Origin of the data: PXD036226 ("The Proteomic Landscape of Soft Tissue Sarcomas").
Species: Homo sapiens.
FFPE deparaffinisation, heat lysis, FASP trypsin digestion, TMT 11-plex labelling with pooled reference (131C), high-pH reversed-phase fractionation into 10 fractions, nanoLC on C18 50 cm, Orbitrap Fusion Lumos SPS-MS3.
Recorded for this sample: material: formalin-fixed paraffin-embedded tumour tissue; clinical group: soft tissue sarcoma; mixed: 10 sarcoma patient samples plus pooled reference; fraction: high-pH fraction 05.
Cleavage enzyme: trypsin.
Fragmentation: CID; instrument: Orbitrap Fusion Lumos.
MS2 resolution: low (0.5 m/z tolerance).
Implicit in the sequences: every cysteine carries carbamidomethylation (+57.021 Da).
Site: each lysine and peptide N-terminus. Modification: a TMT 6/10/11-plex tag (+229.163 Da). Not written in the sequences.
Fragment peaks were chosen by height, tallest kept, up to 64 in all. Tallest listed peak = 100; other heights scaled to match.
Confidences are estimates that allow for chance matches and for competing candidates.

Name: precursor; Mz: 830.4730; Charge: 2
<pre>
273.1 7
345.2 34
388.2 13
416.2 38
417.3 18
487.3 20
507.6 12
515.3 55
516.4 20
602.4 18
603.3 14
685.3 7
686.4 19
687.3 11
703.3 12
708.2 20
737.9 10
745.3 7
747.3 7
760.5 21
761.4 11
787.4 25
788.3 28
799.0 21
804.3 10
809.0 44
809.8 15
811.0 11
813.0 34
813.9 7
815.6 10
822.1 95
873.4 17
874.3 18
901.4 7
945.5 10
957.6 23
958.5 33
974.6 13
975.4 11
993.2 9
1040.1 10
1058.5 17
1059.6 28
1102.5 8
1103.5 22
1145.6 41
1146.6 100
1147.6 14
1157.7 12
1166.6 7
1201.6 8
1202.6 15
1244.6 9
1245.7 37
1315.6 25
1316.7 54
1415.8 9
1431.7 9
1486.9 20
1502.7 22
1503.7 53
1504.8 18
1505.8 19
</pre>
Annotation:
ion	m/z
y7	686.4
y8	787.4
y10	957.6
y11	1058.5
y12	1145.6
y13	1244.6
b2	416.2
b3	515.3
b4	602.4
b5	703.3
b6	760.5
b7	873.4
b8	974.6
b10	1102.5
b11	1201.6
b5-H2O	685.3
a2	388.2
a3	487.3
y3 or b1	345.2
b12 or y14	1315.6
b3 13C	516.4
y7 13C	687.3
b6 13C	761.4
Proposed peptides:
  DAVSTGLTGAVNVAR	99%
Modifications: only the fixed ones
Error: +9.6 ppm
Matched intensity: 34%
Cleavages seen: 9 of 14
Protein: Perilipin-4 (PLIN4, Q96Q06)
Neutral mass: 1658.931 Da
Stretches of unproven order: D1-A2, G9-A10, N12-R15